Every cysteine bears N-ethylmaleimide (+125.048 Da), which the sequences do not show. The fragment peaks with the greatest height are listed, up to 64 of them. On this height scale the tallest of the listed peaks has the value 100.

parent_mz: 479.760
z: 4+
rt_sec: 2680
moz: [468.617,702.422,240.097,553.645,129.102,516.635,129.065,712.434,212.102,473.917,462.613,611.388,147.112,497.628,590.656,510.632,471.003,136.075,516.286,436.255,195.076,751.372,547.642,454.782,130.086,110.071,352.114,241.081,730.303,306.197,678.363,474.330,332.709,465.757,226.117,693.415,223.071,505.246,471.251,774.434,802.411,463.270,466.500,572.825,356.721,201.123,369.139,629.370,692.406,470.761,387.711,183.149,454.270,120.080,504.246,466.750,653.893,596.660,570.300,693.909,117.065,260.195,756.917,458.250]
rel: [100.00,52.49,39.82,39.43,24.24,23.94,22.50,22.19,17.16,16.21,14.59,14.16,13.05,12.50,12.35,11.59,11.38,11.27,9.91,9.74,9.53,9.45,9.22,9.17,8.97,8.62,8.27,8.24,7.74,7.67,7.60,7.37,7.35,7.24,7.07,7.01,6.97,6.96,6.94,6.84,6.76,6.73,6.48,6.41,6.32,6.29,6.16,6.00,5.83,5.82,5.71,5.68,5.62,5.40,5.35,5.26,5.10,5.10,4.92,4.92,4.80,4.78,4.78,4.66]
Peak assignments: 147.112 is y1 +K; 260.195 is y2 +L; 474.330 is y4 +TL; 611.388 is y5 +H; 306.197 is y5^2; 712.434 is y6 +T; 356.721 is y6^2; 454.782 is y8^2 +PV; 653.893 is y11^2 +IRE; 702.422 is y12^2 +P; 468.617 is y12^3; 497.628 is y13^3 +S; 516.635 is y14^3 +G; 240.097 is b2 +[Glu->pyro-Glu]-EQ; 369.139 is b3 +E; 129.102 is y1-H2O; 130.086 is y1-NH3; 693.415 is y12-H2O^2; 693.909 is y12-NH3^2; 223.071 is b2-NH3; 352.114 is b3-NH3; 212.102 is a2; 201.123 is int(VT); 692.406 is int(PIREPV); 110.071 is Imm-H
Top hit: [Glu->pyro-Glu]-EQEGSPIREPVTHTLLK
Certainty: 65%
Also possible: another sequence or form, 35%

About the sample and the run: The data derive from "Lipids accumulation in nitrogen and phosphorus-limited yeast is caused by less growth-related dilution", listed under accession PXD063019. The study's record names Yarrowia lipolytica and Rhodotorula toruloides. The sample: strain: IFO0880; material: cells; method: label-free data-dependent acquisition, Orbitrap Fusion Lumos. The peptides result from digestion with trypsin. Fragmentation used: HCD.